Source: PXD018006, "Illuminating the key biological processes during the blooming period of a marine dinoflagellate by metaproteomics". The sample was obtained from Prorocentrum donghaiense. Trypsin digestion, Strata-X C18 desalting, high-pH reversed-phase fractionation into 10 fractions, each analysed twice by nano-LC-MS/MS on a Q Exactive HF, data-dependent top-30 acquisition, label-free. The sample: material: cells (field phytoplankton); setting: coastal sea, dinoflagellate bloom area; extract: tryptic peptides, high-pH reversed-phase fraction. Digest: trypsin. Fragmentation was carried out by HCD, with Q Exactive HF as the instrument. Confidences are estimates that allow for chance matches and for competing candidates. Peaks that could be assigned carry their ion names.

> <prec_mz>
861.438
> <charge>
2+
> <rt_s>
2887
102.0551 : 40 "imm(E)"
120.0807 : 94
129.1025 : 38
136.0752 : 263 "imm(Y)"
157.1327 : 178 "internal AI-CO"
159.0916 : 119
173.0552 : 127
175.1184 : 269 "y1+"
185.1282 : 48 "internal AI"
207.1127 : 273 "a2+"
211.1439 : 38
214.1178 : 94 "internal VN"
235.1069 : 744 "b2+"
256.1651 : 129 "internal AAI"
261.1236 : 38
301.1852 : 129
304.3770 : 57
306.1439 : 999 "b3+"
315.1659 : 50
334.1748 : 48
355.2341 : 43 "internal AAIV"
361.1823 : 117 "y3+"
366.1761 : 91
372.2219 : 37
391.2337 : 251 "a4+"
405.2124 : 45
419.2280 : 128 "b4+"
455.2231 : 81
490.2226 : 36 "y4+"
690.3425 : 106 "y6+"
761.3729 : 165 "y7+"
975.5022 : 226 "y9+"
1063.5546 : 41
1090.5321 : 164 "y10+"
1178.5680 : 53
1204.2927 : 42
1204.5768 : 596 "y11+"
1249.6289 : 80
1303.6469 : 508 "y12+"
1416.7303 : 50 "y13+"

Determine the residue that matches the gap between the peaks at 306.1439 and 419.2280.
That is a gap of 113.0841, so it matches leucine or isoleucine (L/I) (residue mass 113.0841).

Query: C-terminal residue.
Arginine, i.e. R.

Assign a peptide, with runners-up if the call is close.
YAAIVNDLTASIEADR (99%)

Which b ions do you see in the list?
b2, b3 and b4.

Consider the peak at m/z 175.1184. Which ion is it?
Ion: y1+. m/z: 175.1184. Corresponds to the last residue (R), charge 1+.

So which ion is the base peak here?
At m/z 306.1439: b3+, corresponding to the first 3 residues (YAA), charge 1+.

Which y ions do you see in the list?
y1, y3, y4, y6, y7, y9, y10, y11, y12 and y13.